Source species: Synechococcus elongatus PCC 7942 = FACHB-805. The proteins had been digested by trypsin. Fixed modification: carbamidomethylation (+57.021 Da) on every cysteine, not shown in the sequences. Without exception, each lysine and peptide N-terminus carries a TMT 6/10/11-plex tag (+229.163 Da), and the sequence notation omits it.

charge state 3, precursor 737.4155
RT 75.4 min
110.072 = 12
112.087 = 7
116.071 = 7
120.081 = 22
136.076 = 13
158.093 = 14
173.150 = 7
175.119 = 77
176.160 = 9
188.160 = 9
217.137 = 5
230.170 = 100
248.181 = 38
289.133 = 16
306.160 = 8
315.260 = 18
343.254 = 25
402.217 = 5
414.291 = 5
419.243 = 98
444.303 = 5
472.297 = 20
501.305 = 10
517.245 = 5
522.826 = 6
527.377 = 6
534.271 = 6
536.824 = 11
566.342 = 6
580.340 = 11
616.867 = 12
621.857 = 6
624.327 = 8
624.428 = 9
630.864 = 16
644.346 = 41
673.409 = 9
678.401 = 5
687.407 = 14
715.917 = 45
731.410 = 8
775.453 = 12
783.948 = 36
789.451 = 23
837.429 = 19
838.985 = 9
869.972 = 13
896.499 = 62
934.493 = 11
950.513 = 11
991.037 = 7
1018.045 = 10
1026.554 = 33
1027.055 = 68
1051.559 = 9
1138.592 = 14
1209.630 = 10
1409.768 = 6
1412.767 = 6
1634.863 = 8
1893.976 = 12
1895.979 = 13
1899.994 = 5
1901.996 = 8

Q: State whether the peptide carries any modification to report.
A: No modification to report.

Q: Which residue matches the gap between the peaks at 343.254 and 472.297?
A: The match is glutamate (E): gap 129.043, residue mass 129.043.

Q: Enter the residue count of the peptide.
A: 16 amino acid residues.

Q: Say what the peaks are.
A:
* 112.087 = imm. R-NH3
* 120.081 = imm. F
* 158.093 = y1-NH3
* 175.119 = y1
* 230.170 = intact tag
* 289.133 = y2-NH3
* 306.160 = y2
* 315.260 = a1
* 343.254 = b1
* 402.217 = y3-NH3
* 419.243 = y3
* 444.303 = a2
* 472.297 = b2
* 501.305 = b5 2+
* 517.245 = y4-NH3
* 534.271 = y4
* 536.824 = b6 2+
* 580.340 = b7 2+
* 621.857 = b8-H2O 2+
* 630.864 = b8 2+
* 644.346 = b4
* 678.401 = b9-H2O 2+
* 687.407 = b9 2+
* 715.917 = b10 2+
* 731.410 = p-H2O 3+
* 783.948 = y12 2+
* 789.451 = b11 2+
* 837.429 = y7
* 838.985 = b12 2+
* 869.972 = y14 2+
* 896.499 = b13 2+
* 934.493 = y15 2+
* 950.513 = y8
* 1051.559 = y9
* 1138.592 = y10
* 1209.630 = y11

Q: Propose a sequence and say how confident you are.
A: {"LEGDKASTLGFVDLMR": 0.99}

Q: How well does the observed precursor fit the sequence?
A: Calculation gives m/z 737.4134, hence an error of +2.9 ppm.

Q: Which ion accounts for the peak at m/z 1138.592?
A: The ion y10 accounts for m/z 1138.592: the last 10 residues (STLGFVDLMR), charge 1+.